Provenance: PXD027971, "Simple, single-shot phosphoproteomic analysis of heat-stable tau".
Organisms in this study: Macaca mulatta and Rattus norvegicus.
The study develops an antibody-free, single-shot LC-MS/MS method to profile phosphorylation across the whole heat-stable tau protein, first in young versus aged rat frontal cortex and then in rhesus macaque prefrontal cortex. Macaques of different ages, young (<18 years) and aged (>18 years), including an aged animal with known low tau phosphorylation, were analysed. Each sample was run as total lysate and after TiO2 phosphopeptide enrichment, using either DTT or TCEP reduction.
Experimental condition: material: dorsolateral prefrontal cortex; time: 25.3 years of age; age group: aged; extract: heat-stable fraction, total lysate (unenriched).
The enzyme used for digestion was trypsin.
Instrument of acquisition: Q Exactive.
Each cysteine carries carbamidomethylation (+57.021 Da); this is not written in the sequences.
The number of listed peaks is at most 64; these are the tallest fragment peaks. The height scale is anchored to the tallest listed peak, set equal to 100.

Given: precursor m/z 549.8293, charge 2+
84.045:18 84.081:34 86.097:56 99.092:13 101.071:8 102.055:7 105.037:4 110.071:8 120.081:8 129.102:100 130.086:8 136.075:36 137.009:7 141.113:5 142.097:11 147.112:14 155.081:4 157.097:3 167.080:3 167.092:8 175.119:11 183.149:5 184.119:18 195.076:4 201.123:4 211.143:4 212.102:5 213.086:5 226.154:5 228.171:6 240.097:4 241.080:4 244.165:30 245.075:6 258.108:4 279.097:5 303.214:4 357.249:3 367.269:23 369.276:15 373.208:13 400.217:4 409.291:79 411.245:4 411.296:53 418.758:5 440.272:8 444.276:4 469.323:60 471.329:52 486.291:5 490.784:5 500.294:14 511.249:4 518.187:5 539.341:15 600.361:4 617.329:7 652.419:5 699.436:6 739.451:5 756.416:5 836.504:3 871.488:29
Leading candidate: VKGDVGVSLPK (very high)
Modifications: none
Calculated mass: 1097.6445 Da
Precursor error: -0.4 ppm
Share of listed intensity explained: 35%
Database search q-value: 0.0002
Neutral mass: 1097.644 Da
Order not fixed by the main ion series: G3-D4, V5-V7
Assigned peaks: 84.081: imm. K-17; 86.097: imm. L/I; 129.102: y1-18; 130.086: y1-17; 147.112: y1; 211.143: b2-17; 226.154: y2-18; 228.171: b2; 244.165: y2; 357.249: y3; 400.217: b4; 444.276: y4; 500.294: y10^2; 699.436: y7; 871.488: y9
Probably mixed in: QEYDESGPSIVHRK, 3+, precursor 548.94. Ions: 258.108: b2; 303.214: y2; 440.272: y3; 539.341: y4; 652.419: y5; 739.451: y6; 836.504: y7